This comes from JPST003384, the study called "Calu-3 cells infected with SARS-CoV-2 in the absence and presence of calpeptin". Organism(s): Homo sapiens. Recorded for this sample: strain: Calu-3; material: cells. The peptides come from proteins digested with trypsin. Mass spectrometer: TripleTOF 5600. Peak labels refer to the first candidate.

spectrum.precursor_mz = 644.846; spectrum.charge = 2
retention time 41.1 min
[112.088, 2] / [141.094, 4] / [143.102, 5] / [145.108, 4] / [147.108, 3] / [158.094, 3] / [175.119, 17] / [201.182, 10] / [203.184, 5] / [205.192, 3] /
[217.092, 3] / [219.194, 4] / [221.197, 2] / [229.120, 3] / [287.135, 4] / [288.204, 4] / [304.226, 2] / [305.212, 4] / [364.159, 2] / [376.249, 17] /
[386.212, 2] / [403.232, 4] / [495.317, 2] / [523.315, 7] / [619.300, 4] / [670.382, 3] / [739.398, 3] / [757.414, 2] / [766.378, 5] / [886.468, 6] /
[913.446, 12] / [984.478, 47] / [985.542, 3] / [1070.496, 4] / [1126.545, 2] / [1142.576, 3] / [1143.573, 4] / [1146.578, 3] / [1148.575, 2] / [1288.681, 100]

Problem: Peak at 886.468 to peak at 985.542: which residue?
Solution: The gap amounts to 99.074; the matching residue is valine (V) at residue mass 99.068.

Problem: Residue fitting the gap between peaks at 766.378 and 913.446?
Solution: The gap comes to 147.068. The residue that fits is phenylalanine (F), residue mass 147.068.

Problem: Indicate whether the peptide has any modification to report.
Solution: Yes, specifically an iTRAQ 8-plex tag on the N-terminus.

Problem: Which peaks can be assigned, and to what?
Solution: 175.119 y1, 403.232 y3, 619.300 y5, 766.378 y6, 913.446 y7, 376.249 b1, 523.315 b2, 670.382 b3, 757.414 b4, 886.468 b5, 985.542 b6, 158.094 y1-NH3, 287.135 y2-NH3, 739.398 b4-H2O, 495.317 a2, 1288.681 precursor, 112.088 immonium R-NH3, 305.212 cleaved tag

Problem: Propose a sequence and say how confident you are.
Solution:
- [+304.2054]-AFFSEVER (99%)